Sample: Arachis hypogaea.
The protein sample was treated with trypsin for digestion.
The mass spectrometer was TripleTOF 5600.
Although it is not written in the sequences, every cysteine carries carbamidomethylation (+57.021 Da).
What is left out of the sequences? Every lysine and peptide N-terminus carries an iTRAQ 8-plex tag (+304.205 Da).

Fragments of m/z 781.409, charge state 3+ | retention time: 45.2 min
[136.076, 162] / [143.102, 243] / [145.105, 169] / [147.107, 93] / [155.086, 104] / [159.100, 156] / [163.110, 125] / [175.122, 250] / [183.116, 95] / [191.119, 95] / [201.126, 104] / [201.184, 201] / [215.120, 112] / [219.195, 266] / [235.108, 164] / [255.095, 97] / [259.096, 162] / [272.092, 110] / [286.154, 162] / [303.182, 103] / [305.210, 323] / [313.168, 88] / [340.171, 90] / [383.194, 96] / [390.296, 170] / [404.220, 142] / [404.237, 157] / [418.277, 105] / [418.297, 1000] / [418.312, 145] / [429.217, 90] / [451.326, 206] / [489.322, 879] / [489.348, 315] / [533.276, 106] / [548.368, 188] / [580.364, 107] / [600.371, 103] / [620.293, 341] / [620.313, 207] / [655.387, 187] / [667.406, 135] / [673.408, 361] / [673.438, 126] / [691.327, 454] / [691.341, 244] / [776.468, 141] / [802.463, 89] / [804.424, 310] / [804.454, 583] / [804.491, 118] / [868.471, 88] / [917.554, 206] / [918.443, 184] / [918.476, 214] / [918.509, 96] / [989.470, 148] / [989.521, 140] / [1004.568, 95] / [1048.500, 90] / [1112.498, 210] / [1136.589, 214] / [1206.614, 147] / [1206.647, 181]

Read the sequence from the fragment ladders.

The precursor at m/z 781.409, charge 3+, has a neutral mass of 2341.205 Da.

y series, C-terminal residue first, counted from water plus a proton (19.018):
y1 175.122: +156.104 = R
y2 303.182: +128.060 = Q
y3 404.220: +101.038 = T
y4 533.276: +129.056 = E
y5 620.293: +87.017 = S
y6 691.341: +71.048 = A
y7 804.424: +113.083 = L/I
y8 918.476: +114.052 = N
y9 989.521: +71.045 = A
y10 1136.589: +147.068 = F
Step from the last y ion to MH+: 1205.62 = an unread stretch

Here is the b series, read from the N-terminus and starting from a proton (1.007):
b1 418.297: +417.290 = L/I with the terminal +304.21
b2 489.348: +71.051 = A
b? 804.454: +315.106 = a gap (could be E + W, in either order)
b? 917.554: +113.100 = L/I
b? 1004.568: +87.014 = S

Across the two ladders, b 1004.568 to the complement of y 1136.589: 202.06 = a gap (could be A + M, or D + S, in either order)

These steps get as far as LA<gap 315.106>LS<gap 202.06>FANLASETQR, leaving the gaps open. L stands for leucine or isoleucine, which have the same mass.

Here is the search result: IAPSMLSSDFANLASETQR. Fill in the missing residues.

315.106 = PSM (calculated 315.125)
202.06 = SD (calculated 202.059)
Peptide mass: 2341.189 Da (calculated).

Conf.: 0.99
Ion assignments:
mz,ion
418.30,b(1)
804.45,b(5)
673.41,b(4)
620.29,y(5)
489.35,b(2)
804.42,y(7)
175.12,y(1)
691.34,y(6)
918.48,y(8)
1136.59,y(10)
917.55,b(6)
918.44,y(17)-H2O++
1206.65,b(9)
390.30,a(1)
286.15,y(2)-NH3
404.22,y(3)
776.47,a(5)
989.52,y(9)
533.28,y(4)
303.18,y(2)
1004.57,b(7)
429.22,internal PSML